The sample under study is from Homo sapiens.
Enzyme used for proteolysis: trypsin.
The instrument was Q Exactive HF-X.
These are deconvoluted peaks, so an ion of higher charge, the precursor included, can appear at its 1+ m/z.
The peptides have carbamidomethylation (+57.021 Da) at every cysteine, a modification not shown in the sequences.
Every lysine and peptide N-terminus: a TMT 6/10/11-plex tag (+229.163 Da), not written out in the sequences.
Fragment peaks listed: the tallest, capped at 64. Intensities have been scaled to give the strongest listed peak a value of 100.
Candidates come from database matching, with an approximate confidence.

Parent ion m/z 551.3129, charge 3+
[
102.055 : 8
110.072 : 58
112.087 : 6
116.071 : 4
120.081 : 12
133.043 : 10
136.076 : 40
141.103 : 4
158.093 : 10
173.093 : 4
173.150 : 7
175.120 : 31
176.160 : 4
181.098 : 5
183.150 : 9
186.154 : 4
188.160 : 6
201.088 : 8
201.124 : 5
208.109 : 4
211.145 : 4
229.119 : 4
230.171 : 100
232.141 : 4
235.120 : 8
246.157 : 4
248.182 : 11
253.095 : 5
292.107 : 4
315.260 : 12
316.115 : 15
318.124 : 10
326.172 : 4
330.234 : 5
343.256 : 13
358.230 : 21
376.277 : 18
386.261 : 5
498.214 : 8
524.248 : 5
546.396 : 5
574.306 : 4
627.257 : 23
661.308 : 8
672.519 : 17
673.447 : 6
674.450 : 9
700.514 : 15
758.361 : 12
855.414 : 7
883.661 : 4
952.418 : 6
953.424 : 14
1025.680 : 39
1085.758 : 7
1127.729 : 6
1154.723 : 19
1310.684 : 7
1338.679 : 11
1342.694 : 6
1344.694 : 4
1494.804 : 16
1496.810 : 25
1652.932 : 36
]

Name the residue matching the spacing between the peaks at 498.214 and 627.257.
A gap of 129.043 fits glutamate (E), residue mass 129.043.

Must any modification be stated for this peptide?
No, there is none to report.

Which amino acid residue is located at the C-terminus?
It is arginine (R).

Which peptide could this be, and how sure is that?
#1 LKPIDEYCR 99%

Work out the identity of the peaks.
102.055  imm. E
112.087  imm. R-NH3
133.043  imm. C(cam)
136.076  imm. Y
158.093  y1-NH3
175.120  y1
230.171  intact tag
315.260  a1
318.124  y2-NH3
326.172  PID internal
343.256  b1
498.214  y3
627.257  y4
672.519  a2
700.514  b2
952.418  y7
1025.680  b5
1154.723  b6